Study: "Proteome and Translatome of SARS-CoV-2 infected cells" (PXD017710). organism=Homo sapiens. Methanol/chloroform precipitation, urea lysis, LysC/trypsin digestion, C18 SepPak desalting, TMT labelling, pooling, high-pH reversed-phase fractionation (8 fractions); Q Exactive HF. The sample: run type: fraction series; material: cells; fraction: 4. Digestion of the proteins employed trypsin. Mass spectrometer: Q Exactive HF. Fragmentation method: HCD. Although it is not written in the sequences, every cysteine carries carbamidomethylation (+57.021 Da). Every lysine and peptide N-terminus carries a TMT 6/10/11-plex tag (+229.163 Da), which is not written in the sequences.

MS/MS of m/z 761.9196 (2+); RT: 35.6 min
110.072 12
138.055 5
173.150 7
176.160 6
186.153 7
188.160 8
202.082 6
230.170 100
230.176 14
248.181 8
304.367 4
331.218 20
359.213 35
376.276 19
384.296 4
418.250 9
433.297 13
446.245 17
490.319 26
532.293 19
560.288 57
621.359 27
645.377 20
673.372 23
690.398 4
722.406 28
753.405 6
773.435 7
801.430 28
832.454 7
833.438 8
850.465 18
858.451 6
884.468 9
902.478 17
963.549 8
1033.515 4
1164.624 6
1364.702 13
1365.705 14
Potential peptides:
  ESNIQTMGGK | very high
Modified residues: only the fixed ones
Error: +1.3 ppm
Matched intensity: 83%
Bond coverage: 9 of 9
Protein: Gastrotropin (FABP6, P51161)
Residues: 69-78
Taxon: Homo sapiens
Matched peaks:
110.072 12 <unassigned>
138.055 5 <unassigned>
173.150 7 <unassigned>
176.160 6 <unassigned>
186.153 7 <unassigned>
188.160 8 <unassigned>
202.082 6 <internal SN>
230.170 100 <intact tag>
230.176 14 <unassigned>
248.181 8 <unassigned>
304.367 4 <unassigned>
331.218 20 <a1>
359.213 35 <b1>
376.276 19 <y1>
384.296 4 <unassigned>
418.250 9 <a2>
433.297 13 <y2>
446.245 17 <b2>
490.319 26 <y3>
532.293 19 <a3>
560.288 57 <b3>
621.359 27 <y4>
645.377 20 <a4>
673.372 23 <b4>
690.398 4 <unassigned>
722.406 28 <y5>
753.405 6 <prec-NH3^2+>
773.435 7 <a5>
801.430 28 <b5>
832.454 7 <y6-H2O>
833.438 8 <y6-NH3>
850.465 18 <y6>
858.451 6 <unassigned>
884.468 9 <b6-H2O>
902.478 17 <b6>
963.549 8 <y7>
1033.515 4 <b7>
1164.624 6 <y9>
1364.702 13 <unassigned>
1365.705 14 <unassigned>